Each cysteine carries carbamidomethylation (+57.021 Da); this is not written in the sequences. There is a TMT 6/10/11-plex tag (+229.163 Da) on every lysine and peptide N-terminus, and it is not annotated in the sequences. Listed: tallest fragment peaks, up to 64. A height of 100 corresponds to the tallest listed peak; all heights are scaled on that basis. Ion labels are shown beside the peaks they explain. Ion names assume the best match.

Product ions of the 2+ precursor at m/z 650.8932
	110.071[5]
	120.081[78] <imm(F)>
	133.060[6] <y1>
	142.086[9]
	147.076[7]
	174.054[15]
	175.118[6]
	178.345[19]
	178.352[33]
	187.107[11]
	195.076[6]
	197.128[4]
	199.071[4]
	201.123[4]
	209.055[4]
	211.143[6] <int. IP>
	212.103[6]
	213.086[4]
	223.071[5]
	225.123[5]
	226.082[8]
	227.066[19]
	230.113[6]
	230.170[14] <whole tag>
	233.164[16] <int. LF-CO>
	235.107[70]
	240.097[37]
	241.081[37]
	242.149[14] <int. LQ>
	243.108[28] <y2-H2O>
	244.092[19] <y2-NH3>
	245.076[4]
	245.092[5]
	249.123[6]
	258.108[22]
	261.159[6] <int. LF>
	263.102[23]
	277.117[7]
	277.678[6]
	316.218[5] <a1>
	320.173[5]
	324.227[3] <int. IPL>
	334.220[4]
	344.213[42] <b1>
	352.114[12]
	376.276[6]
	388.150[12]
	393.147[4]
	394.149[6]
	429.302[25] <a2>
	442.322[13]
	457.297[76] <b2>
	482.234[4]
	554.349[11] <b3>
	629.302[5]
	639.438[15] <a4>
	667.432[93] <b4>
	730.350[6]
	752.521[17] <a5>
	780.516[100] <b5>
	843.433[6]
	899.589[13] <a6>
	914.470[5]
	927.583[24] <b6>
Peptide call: NIPLLFLQN (99%)
Modifications: only the fixed ones
Chemical formula: C59[13C]4H102N13[15N]O15
Precursor mass error: -2.7 ppm
Explained intensity: 56%
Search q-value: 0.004

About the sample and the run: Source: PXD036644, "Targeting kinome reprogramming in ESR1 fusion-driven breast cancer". The study covers Homo sapiens and Mus musculus. The enzyme used for digestion was trypsin. Acquisition details: instrument LTQ Orbitrap, fragmentation HCD.